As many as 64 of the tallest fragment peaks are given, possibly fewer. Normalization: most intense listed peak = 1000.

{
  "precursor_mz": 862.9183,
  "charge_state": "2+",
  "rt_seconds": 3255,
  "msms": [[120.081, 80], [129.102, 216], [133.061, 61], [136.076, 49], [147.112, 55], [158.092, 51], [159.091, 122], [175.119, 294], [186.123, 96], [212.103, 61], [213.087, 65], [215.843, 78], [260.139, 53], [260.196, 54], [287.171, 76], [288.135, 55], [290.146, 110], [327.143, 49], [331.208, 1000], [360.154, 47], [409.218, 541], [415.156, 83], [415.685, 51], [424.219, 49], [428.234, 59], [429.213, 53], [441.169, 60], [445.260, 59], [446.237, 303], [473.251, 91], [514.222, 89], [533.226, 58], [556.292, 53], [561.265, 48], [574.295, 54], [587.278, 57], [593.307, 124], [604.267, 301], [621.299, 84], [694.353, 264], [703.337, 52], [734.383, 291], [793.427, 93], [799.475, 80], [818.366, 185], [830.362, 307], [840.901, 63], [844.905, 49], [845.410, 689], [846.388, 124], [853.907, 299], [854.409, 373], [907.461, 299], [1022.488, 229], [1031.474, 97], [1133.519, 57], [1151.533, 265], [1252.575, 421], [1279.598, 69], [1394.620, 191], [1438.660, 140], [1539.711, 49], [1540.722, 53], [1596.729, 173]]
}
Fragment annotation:
175.119,y1 +R
331.208,y3 +GV
446.237,y4 +N(+0.98)
593.307,y5 +F
694.353,y6 +T
793.427,y7 +V
907.461,y8 +N
1022.488,y9 +D
1151.533,y10 +E
1252.575,y11 +T
1438.660,y12 +W
1539.711,y13 +T
1596.729,y14 +G
186.123,b2 +KG
287.171,b3 +T
473.251,b4 +W
574.295,b5 +T
703.337,b6 +E
818.366,b7 +D
1031.474,b9 +NV
1279.598,b11 +TF
1394.620,b12 +N(+0.98)
158.092,y1-17
429.213,y4-17
1133.519,y10-18
556.292,b5-18
853.907,p-18^2+
854.409,p-17^2+
260.139,internal TW-28
288.135,internal TW
120.081,imm(F)
159.091,imm(W)
1540.722,y13 iso1
Suggested sequence: KGTWTEDNVTFN(+0.98)GVR
Estimated confidence: 0.99
Mods: deamidation on N12
Precursor error: +3.2 ppm
Matched intensity: 59%
Bond coverage: 13 of 14
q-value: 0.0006
Source protein: OprO/OprP family protein (PBR_2217, D8DWY9)
Residues the ladder does not order: G13-V14

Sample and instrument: Source organism: Segatella baroniae B14. Conditions of this sample: strain: B14; material: cells; medium: M2-B. Proteins were cut into peptides with trypsin. The instrument was Q Exactive HF, and the fragmentation method was HCD.